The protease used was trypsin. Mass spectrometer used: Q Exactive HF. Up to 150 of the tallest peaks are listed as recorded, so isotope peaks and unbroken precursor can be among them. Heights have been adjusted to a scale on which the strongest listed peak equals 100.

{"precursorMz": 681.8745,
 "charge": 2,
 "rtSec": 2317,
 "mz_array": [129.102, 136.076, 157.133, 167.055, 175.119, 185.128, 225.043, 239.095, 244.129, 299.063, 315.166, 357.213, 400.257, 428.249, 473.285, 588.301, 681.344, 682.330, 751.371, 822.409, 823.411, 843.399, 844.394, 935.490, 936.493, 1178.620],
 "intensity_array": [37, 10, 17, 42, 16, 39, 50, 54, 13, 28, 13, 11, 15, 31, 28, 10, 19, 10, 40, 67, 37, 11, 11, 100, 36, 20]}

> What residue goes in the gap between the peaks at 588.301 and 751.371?
For a gap of 163.070, the match is tyrosine (Y), with residue mass 163.063.

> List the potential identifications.
IASGVIAYDAVQR
Conf.: secure

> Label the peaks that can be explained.
175.12 y1 +R, 473.29 y4 +AVQ, 588.30 y5 +D, 751.37 y6 +Y, 822.41 y7 +A, 935.49 y8 +I, 1178.62 y11 +SGV, 185.13 b2 +IA, 428.25 b5 +SGV, 157.13 a2, 400.26 a5, 244.13 int(SGV), 315.17 int(ASGV), 357.21 int(SGVI), 136.08 immonium Y, 823.41 y7 M+1, 936.49 y8 M+1

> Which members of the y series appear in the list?
y1, y4, y5, y6, y7, y8 and y11.

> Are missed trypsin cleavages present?
It has none.

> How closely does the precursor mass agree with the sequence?
The theoretical value, m/z 681.8724, yields a relative error of +3.0 ppm.